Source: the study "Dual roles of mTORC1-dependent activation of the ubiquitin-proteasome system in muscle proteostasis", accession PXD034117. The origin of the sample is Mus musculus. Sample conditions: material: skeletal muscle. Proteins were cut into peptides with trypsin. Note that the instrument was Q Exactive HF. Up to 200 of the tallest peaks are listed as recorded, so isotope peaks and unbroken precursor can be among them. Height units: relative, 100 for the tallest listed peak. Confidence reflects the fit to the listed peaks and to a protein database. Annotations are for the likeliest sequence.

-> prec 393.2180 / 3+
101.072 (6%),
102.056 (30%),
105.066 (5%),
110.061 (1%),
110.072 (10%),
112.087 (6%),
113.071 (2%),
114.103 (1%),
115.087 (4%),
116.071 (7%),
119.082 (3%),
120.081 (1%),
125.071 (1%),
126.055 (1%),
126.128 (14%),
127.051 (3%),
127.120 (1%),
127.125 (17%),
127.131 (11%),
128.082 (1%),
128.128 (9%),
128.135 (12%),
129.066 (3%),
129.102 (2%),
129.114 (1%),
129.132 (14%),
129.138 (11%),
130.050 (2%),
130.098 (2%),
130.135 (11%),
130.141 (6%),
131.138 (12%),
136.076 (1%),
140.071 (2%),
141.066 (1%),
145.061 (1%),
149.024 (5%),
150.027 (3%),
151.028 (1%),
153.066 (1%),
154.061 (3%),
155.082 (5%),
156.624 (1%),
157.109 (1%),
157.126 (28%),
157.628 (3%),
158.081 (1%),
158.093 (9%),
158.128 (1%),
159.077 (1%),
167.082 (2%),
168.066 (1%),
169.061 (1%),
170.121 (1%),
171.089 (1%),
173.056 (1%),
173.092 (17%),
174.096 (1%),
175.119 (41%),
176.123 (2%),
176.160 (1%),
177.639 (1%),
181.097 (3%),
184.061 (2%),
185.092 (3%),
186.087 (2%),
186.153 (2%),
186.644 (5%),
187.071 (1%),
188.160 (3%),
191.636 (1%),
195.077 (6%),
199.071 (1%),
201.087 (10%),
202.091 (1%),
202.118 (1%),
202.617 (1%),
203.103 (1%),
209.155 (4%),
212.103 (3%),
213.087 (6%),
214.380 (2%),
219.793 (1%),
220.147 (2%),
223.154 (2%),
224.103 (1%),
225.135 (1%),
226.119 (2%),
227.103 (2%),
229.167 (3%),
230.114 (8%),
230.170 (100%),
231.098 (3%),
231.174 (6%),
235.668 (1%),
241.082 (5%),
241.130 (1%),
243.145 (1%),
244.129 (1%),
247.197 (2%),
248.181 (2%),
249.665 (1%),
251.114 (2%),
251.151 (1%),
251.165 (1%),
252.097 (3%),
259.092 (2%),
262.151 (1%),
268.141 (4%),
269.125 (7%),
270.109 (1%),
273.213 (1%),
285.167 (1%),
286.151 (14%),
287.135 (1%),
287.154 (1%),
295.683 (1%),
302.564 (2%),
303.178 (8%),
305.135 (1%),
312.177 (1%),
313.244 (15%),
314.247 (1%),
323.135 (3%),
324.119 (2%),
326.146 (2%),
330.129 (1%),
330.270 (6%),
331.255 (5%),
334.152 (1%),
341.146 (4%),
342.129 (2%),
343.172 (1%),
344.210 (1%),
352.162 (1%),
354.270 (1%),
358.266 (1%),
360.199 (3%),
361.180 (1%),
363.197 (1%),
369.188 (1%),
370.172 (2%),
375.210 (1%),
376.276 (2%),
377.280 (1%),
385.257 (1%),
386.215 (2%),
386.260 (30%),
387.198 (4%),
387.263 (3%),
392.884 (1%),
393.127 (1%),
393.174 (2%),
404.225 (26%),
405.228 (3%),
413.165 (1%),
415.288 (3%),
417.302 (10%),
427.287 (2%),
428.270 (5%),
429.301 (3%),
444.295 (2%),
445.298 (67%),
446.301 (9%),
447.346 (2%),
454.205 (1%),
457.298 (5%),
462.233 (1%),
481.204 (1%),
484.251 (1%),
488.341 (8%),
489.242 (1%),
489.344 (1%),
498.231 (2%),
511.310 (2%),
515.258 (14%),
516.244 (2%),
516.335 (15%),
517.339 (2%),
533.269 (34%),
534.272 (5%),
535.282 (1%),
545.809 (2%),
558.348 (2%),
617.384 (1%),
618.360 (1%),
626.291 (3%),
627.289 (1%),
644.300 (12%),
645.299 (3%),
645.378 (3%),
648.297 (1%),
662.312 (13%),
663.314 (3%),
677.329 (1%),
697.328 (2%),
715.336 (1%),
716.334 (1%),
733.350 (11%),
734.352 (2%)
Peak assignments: 175.119 (y1 +R) | 303.178 (y2 +Q) | 404.225 (y3 +T) | 202.617 (y3^2+) | 533.269 (y4 +E) | 662.312 (y5 +E) | 733.350 (y6 +A) | 545.809 (y7^2+ +K[TMT6plex]) | 445.298 (b2 +SK[TMT6plex]) | 223.154 (b2^2+) | 516.335 (b3 +A) | 645.378 (b4 +E) | 157.109 (y1-H2O) | 158.093 (y1-NH3) | 285.167 (y2-H2O) | 286.151 (y2-NH3) | 386.215 (y3-H2O) | 387.198 (y3-NH3) | 515.258 (y4-H2O) | 516.244 (y4-NH3) | 644.300 (y5-H2O) | 715.336 (y6-H2O) | 427.287 (b2-H2O) | 428.270 (b2-NH3) | 249.665 (b3-H2O^2+) | 417.302 (a2) | 488.341 (a3) | 617.384 (a4) | 173.092 (internal-AE-CO) | 201.087 (internal-AE) | 202.118 (internal-TQ-CO) | 203.103 (internal-ET-CO) | 212.103 (internal-TQ-H2O) | 213.087 (internal-ET-H2O) | 230.114 (internal-TQ) | 231.098 (internal-ET) | 241.082 (internal-EE-H2O) | 259.092 (internal-EE) | 330.129 (internal-AEE) | 429.301 (internal-K[TMT6plex]A) | 558.348 (internal-K[TMT6plex]AE) | 101.072 (immonium Q) | 102.056 (immonium E) | 112.087 (immonium R-NH3) | 129.114 (immonium R) | 230.170 (cleaved tag) | 126.128 (reporter ion) | 127.120 (reporter ion) | 127.125 (reporter ion) | 127.131 (reporter ion) | 128.128 (reporter ion) | 128.135 (reporter ion) | 129.132 (reporter ion) | 129.138 (reporter ion) | 130.135 (reporter ion) | 130.141 (reporter ion) | 131.138 (reporter ion) | 174.096 (internal-AE-CO isotope) | 176.123 (y1 isotope) | 202.091 (internal-AE isotope) | 231.174 (cleaved tag isotope) | 287.154 (y2-NH3 isotope) | 405.228 (y3 isotope) | 446.301 (b2 isotope) | 489.344 (a3 isotope) | 517.339 (b3 isotope) | 534.272 (y4 isotope) | 645.299 (y5-H2O isotope) | 663.314 (y5 isotope) | 716.334 (y6-H2O isotope) | 734.352 (y6 isotope)
Rank 1: SK[TMT6plex]AEETQR
Estimated confidence: high
Modified residues: a TMT 6/10/11-plex tag on K2; Calculated monoisotopic mass: 1176.6302 Da; Precursor mass error: +1.7 ppm; Matched intensity: 69%; Bond coverage: 7 of 7; Source protein: Myosin-7 (Myh7, Q91Z83); Protein positions: 1261-1268; Species: Mus musculus